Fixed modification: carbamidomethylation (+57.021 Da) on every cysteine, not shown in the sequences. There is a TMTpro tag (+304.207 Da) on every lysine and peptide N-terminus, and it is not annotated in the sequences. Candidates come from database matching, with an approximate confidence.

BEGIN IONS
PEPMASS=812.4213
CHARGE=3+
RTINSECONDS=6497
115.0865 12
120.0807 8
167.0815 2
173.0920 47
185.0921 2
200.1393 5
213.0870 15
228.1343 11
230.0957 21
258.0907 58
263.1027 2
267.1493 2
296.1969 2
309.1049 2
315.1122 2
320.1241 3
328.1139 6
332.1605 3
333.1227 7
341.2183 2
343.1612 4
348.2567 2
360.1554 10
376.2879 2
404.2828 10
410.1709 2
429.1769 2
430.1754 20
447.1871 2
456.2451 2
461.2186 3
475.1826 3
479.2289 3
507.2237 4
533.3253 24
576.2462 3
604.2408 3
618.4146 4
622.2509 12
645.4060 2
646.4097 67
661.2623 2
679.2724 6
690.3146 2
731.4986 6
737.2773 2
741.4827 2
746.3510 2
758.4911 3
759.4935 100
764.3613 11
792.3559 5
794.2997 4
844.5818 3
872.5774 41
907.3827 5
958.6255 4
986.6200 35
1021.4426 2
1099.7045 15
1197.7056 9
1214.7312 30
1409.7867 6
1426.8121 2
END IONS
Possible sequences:
1. VELLLNIDPDFFDGLPCPG (99%)
PTMs: only the fixed ones | Molecular formula: C106[13C]7H172N22[15N]2O33S | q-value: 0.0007 | From protein: Arylsulfatase B (Arsb, P50430) | Observed mass: 2434.242 Da | Order taken from the database: P9-D10, F11-L15, P18-G19
Interpreted peaks: 173.0920 -> y2 +PG, 333.1227 -> y3 +C, 430.1754 -> y4 +P, 404.2828 -> b1 +V, 533.3253 -> b2 +E, 646.4097 -> b3 +L, 759.4935 -> b4 +L, 872.5774 -> b5 +L, 986.6200 -> b6 +N, 1099.7045 -> b7 +I, 1214.7312 -> b8 +D, 1426.8121 -> b10 +PD, 315.1122 -> y3-H2O, 741.4827 -> b4-H2O, 1197.7056 -> b8-NH3, 1409.7867 -> b10-NH3, 376.2879 -> a1, 618.4146 -> a3, 731.4986 -> a4, 844.5818 -> a5, 958.6255 -> a6, 185.0921 -> internal-DP-CO, 200.1393 -> internal-LN-CO, 213.0870 -> internal-DP, 228.1343 -> internal-LN, 230.0957 -> internal-PC-CO, 258.0907 -> internal-PC, 263.1027 -> internal-DF, 320.1241 -> internal-FDG, 328.1139 -> internal-DPD, 341.2183 -> internal-LLN, 343.1612 -> internal-NID, 360.1554 -> internal-PDF, 410.1709 -> internal-DFF, 456.2451 -> internal-LNID, 475.1826 -> internal-DPDF, 507.2237 -> internal-PDFF, 622.2509 -> internal-PDFFD, 679.2724 -> internal-PDFFDG, 120.0807 -> F immonium

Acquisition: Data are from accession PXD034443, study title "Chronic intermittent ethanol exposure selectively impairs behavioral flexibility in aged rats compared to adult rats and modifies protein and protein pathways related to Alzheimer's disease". The sample was taken from Rattus norvegicus. The sample: material: hippocampus; time: aged (70 weeks old at start); tmt mix: ethanol gavage and water gavage rats; fraction: 6. Protease: trypsin. Acquisition was done on Q Exactive HF.